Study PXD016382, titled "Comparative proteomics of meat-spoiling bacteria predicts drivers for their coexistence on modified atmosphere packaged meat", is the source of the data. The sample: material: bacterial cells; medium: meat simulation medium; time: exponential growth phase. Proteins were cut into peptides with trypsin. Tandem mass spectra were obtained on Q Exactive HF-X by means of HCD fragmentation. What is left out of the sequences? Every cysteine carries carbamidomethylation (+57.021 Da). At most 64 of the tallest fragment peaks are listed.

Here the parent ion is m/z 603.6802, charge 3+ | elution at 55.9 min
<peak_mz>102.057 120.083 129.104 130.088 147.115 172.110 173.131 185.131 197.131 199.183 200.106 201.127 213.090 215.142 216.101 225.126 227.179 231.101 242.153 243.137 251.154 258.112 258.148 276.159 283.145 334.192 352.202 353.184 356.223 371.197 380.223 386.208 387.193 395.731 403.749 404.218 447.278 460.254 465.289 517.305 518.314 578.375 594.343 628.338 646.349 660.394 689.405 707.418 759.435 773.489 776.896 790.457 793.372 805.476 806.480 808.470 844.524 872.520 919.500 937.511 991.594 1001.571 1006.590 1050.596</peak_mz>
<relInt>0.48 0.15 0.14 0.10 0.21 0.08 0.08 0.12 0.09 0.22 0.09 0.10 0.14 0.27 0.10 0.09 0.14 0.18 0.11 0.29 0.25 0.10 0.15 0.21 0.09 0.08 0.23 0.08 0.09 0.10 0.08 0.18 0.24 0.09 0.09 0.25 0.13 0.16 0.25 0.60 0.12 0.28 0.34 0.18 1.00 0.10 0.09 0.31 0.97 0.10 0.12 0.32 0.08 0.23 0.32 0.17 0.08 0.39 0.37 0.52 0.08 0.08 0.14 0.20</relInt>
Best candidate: IHTIIETELLEIQEK (almost certain)
Modifications: none; Monoisotopic mass: 1807.9931 Da; Error: +14.2 ppm; Backbone bonds with an ion: 13 of 14; Protein's organism: Carnobacterium divergens; Residues the ladder does not order: I1-H2
Fragment matches:
y1+: 147.115
y2+: 276.159
y3+: 404.218
y4+: 517.305
y5+: 646.349
y6+: 759.435
y6++: 380.223
y7+: 872.520
y8+: 1001.571
b2+: 251.154
b3+: 352.202
b4+: 465.289
b5+: 578.375
b6+: 707.418
b7+: 808.470
b8+: 937.511
b9+: 1050.596
y1-H2O+: 129.104
y1-NH3+: 130.088
y2-H2O+: 258.148
y3-H2O+: 386.208
y3-NH3+: 387.193
y5-H2O+: 628.338
b3-H2O+: 334.192
b4-H2O+: 447.278
b6-H2O+: 689.405
b7-H2O+: 790.457
b7-H2O++: 395.731
b8-H2O+: 919.500
b8-H2O++: 460.254
int. TI-H2O: 197.131
int. II-CO: 199.183
int. ET-H2O: 213.090
int. TI: 215.142
int. IE-H2O: 225.126
int. II: 227.179
int. ET: 231.101
int. IQ: 242.153
int. IE: 243.137
int. QE: 258.112
int. EIQ-H2O: 353.184
int. IIE: 356.223
int. EIQ: 371.197
immonium E: 102.057